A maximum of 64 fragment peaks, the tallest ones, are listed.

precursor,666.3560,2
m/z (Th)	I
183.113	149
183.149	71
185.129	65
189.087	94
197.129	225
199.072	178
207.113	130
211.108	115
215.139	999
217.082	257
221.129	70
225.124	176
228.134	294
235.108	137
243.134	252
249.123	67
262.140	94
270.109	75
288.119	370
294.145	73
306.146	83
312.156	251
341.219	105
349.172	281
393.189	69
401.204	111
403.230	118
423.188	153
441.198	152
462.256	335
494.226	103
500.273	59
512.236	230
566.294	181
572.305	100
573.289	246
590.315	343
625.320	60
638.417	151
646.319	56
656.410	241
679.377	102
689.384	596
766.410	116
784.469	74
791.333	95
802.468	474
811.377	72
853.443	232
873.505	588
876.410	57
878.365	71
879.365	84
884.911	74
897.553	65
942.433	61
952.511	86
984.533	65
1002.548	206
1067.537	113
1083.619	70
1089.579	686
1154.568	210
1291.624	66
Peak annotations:
215.139: a2
1089.579: y10
689.384: y6
873.505: y8
802.468: y7
288.119: int(SEA)
590.315: y5
462.256: y4
349.172: y3
217.082: int(SE)
243.134: b2
312.156: b3-H2O
573.289: y5-NH3
512.236: b5-H2O
1002.548: y9
199.072: int(SE-H2O)
225.124: b2-H2O
441.198: b4-H2O
401.204: int(LSEA)
341.219: int(LVQ)
572.305: y5-H2O
262.140: y2
189.087: int(SE-CO)
270.109: int(SEA-H2O)
984.533: y9-H2O
185.129: int(AL)
625.320: b6-H2O
Candidates:
1. ELSEALVQLSDK - 0.99
PTMs: none; Calculated mass: 1330.6980 Da; Precursor error: -0.4 ppm; Explained intensity: 64%; Protein match: Phosphate-specific transport system accessory protein PhoU (phoU, Q8KDZ4); Species: Chlorobaculum tepidum; Neutral mass: 1330.697 Da; Order taken from the database: E1-L2, D11-K12
Probable co-eluting peptide: LNFSQDHSDVSSLYLDR, 3+, precursor 665.99. Ions: b2 228.134, y3 403.230, y4 566.294, y5 679.377, y6 766.410, y7 853.443, y8 952.511, y9 1067.537, y10 1154.568, y11 1291.624

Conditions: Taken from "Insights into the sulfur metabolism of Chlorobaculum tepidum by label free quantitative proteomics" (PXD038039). This sample is of Chlorobaculum tepidum TLS origin. Lysis in S-TRAP buffer, TCEP/IAA, S-TRAP digestion, C18 desalting; nanoLC (C18, 45 min gradient for globules, 180 min for cells) on Orbitrap Fusion Lumos, DDA, HCD. Experimental condition: material: whole cell lysate; time: 40 hours post incubation. Proteolysis: trypsin. Method used for fragmentation: HCD.